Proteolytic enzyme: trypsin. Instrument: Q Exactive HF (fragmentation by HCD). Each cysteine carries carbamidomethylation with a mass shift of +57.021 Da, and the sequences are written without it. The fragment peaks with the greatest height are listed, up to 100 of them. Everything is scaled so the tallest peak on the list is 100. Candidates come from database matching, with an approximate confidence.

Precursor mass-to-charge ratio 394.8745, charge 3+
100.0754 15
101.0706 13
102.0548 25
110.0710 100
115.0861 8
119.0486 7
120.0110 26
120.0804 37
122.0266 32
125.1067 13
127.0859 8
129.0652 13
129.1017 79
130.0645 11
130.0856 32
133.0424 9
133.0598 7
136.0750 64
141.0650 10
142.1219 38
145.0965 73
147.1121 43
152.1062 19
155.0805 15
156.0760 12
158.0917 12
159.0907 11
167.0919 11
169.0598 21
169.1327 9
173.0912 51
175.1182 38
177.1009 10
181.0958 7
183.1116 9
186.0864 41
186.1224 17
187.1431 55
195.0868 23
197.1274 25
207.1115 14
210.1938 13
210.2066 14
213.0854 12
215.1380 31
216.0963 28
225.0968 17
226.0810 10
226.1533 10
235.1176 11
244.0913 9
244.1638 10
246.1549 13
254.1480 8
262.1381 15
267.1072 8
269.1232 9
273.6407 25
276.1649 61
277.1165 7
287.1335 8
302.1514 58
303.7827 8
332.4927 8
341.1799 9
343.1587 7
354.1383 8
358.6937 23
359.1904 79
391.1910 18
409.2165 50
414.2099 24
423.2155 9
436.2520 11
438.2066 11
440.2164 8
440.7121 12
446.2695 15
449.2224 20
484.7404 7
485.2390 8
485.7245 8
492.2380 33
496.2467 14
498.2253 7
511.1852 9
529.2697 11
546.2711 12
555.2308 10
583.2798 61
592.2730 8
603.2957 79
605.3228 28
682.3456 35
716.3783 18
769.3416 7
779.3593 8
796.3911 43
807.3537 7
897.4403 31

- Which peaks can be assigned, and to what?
  y1: 147.1121
y2: 262.1381
y3: 359.1904
y4: 496.2467
y5: 583.2798
y6: 682.3456
y7: 796.3911
y8: 897.4403
y8 2+: 449.2224
y9 2+: 484.7404
b2: 215.1380
y1-H2O: 129.1017
y1-NH3: 130.0856
y3-H2O: 341.1799
y7-NH3: 779.3593
y8-H2O 2+: 440.2164
y8-NH3 2+: 440.7121
b2-H2O: 197.1274
a2: 187.1431
internal ATN-H2O: 269.1232
internal ATN: 287.1335
internal NVSH: 438.2066
immonium H: 110.0710
y9 2+ M+1: 485.2390

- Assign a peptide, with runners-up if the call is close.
  LTATNVSHPDK
Confidence: 0.99
Could also be: none found

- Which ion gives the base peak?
  It is immonium H at m/z 110.0710: the immonium ion of histidine.

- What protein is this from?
  Glutathione S-transferase kappa (LOC116291424, A0A6P8HHN1, Actinia tenebrosa), residues 103 to 113.